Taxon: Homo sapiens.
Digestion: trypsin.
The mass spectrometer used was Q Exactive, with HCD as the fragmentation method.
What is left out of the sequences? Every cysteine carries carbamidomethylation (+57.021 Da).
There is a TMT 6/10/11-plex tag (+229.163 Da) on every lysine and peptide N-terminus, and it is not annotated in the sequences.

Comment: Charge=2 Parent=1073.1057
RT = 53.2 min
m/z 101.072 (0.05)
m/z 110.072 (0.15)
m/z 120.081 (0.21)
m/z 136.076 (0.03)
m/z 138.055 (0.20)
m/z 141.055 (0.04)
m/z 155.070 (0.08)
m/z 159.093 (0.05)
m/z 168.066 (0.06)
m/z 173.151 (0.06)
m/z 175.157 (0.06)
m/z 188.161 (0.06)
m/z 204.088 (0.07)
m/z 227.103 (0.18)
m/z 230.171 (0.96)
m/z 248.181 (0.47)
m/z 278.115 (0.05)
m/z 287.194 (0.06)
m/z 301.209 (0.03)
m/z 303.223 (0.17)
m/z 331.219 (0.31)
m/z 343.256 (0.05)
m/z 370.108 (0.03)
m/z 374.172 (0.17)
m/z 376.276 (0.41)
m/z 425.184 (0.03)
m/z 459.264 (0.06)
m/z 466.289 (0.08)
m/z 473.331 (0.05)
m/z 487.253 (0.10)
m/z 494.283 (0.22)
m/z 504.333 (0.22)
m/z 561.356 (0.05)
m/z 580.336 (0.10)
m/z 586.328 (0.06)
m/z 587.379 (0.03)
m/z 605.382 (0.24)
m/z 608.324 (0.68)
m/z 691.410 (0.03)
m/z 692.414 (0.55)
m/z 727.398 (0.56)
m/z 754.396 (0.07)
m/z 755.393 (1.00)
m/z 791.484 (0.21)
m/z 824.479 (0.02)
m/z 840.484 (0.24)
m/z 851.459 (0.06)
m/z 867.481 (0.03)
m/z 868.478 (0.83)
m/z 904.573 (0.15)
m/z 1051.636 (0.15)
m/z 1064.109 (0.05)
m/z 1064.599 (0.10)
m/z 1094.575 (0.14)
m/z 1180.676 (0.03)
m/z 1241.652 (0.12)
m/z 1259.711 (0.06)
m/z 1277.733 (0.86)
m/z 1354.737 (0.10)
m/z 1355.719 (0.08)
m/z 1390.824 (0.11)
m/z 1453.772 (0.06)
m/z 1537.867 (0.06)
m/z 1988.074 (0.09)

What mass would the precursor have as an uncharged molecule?
2144.197 Da, where the mass equals 2 times (m/z − 1.00728).

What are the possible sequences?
{"TYNFLPEFLVSTQK": "99%"}

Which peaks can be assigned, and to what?
immonium Q: 101.072
immonium F: 120.081
immonium Y: 136.076
internal-PE: 227.103
tag ion: 230.171
internal-YN: 278.115
a1: 303.223
b1: 331.219
internal-PEF: 374.172
y1: 376.276
internal-YNF: 425.184
a2: 466.289
internal-FLPE: 487.253
b2: 494.283
y2: 504.333
a3: 580.336
internal-PEFLV: 586.328
y3: 605.382
b3: 608.324
y4: 692.414
a4: 727.398
b4: 755.393
y5: 791.484
a5: 840.484
b5-NH3: 851.459
b5: 868.478
y6: 904.573
y7: 1051.636
prec-H2O(2+): 1064.109
prec-NH3(2+): 1064.599
b7: 1094.575
y8: 1180.676
b8: 1241.652
y9-H2O: 1259.711
y9: 1277.733
b9: 1354.737
y10: 1390.824

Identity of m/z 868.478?
What appears at m/z 868.478 is b5, namely the first 5 residues (TYNFL), charge 1+.

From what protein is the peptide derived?
Leukocyte elastase inhibitor (SERPINB1, P30740), residues 97 to 110.